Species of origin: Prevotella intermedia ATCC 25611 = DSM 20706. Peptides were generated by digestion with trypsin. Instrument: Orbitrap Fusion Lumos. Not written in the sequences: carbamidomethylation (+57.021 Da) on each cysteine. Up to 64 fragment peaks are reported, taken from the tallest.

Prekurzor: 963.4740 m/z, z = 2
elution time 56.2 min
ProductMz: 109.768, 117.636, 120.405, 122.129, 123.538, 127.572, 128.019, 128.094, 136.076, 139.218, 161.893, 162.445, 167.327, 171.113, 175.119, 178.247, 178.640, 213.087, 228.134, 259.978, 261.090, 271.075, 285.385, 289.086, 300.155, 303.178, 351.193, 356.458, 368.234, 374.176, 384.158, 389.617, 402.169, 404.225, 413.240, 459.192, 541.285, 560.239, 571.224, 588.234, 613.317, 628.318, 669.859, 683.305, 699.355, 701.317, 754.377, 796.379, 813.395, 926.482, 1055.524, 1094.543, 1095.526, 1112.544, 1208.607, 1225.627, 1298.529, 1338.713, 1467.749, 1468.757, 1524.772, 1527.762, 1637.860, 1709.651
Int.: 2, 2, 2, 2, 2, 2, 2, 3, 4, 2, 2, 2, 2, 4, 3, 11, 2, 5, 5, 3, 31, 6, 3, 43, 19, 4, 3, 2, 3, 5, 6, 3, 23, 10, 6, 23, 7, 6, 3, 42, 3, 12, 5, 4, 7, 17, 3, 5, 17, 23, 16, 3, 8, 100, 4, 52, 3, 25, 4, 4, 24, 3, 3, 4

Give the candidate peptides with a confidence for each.
  [Delta:H(2)C(2)]-DM[Oxidation]LGELLGELNASHTGAR 85%
  none of these 15%

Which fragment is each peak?
175.119 (y1), 303.178 (y3), 404.225 (y4), 541.285 (y5), 628.318 (y6), 699.355 (y7), 813.395 (y8), 926.482 (y9), 1055.524 (y10), 1112.544 (y11), 1225.627 (y12), 613.317 (y12++), 1338.713 (y13), 669.859 (y13++), 1467.749 (y14), 1524.772 (y15), 1637.860 (y16), 289.086 (b2), 402.169 (b3), 459.192 (b4), 588.234 (b5), 701.317 (b6), 1094.543 (y11-H2O), 1208.607 (y12-NH3), 754.377 (y15-NH3++), 271.075 (b2-H2O), 384.158 (b3-H2O), 683.305 (b6-H2O), 261.090 (a2), 374.176 (a3), 560.239 (a5), 171.113 (internal-LG), 228.134 (internal-LN), 300.155 (internal-LGE), 413.240 (internal-LGEL), 1468.757 (y14 isotope)